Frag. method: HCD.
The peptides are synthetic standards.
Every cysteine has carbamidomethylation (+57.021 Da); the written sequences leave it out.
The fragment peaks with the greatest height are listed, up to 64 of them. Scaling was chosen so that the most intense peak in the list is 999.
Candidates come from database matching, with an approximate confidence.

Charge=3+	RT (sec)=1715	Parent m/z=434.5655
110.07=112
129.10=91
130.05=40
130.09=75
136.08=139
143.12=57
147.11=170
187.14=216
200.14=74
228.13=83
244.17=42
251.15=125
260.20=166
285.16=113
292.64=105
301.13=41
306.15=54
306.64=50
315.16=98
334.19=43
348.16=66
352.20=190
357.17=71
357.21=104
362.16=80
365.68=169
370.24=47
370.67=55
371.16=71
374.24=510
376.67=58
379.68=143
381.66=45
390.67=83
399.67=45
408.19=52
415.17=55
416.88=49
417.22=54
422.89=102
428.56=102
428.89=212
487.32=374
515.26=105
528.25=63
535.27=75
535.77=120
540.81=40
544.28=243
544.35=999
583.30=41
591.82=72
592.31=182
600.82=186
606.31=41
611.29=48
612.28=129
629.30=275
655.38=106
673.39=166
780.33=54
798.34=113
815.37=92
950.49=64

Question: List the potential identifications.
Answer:
  TLHYNEGLNIK | very strong, 99%

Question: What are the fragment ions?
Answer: 110.07 immonium H | 129.10 y1-H2O | 130.09 y1-NH3 | 136.08 immonium Y | 147.11 y1 | 187.14 a2 | 200.14 int LN-CO | 228.13 int LN | 244.17 y4^2 | 251.15 int LH | 260.20 y2 | 285.16 int GLN | 301.13 int HY | 306.15 b5-H2O^2 | 306.64 b5-NH3^2 | 315.16 b5^2 | 334.19 b3-H2O | 352.20 b3 | 357.21 y3-NH3 | 370.67 b6-H2O^2 | 371.16 b6-NH3^2 | 374.24 y3 | 379.68 b6^2 | 399.67 b7-NH3^2 | 408.19 b7^2 | 415.17 int HYN | 428.56 precursor-H2O^3 | 428.89 precursor-NH3^3 | 487.32 y4 | 515.26 b4 | 528.25 int LHYN | 535.27 y9-H2O^2 | 535.77 y9-NH3^2 | 544.28 y9^2 | 544.35 y5 | 591.82 y10-H2O^2 | 592.31 y10-NH3^2 | 600.82 y10^2 | 611.29 b5-H2O | 612.28 b5-NH3 | 629.30 b5 | 655.38 y6-H2O | 673.39 y6 | 798.34 b7-NH3 | 815.37 b7 | 950.49 y8

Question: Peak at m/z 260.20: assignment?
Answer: m/z 260.20 represents y2, namely the last 2 residues (IK), charge 1+.